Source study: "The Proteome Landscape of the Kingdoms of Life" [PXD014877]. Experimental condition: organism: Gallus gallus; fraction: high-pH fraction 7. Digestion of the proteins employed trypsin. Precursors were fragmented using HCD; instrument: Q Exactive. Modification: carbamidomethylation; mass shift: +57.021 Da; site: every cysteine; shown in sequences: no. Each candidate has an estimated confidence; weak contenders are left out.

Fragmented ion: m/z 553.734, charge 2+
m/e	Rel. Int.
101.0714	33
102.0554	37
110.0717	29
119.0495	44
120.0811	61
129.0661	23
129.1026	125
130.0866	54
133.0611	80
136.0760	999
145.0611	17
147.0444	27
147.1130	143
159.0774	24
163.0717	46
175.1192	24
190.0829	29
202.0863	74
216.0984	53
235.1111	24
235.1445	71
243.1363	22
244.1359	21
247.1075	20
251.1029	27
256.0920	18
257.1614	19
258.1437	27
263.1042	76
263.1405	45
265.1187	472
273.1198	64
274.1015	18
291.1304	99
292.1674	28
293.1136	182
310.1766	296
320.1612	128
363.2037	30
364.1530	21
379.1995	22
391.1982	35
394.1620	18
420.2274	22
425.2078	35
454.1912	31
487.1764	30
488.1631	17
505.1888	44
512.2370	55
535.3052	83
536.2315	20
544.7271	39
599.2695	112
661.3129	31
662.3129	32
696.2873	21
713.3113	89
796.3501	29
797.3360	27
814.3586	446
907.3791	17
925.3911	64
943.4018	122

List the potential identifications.
YETNSSDYK [0.99]

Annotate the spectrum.
y1+ at 147.1130, y2+ at 310.1766, y3+ at 425.2078, y4+ at 512.2370, y5+ at 599.2695, y6+ at 713.3113, y7+ at 814.3586, y8+ at 943.4018, b2+ at 293.1136, b3+ at 394.1620, y1-H2O+ at 129.1026, y1-NH3+ at 130.0866, y2-H2O+ at 292.1674, y5-H2O++ at 291.1304, y6-NH3+ at 696.2873, y7-H2O+ at 796.3501, y7-NH3+ at 797.3360, y8-H2O+ at 925.3911, a2+ at 265.1187, parent-H2O++ at 544.7271, internal-TN at 216.0984, imm E at 102.0554, imm Y at 136.0760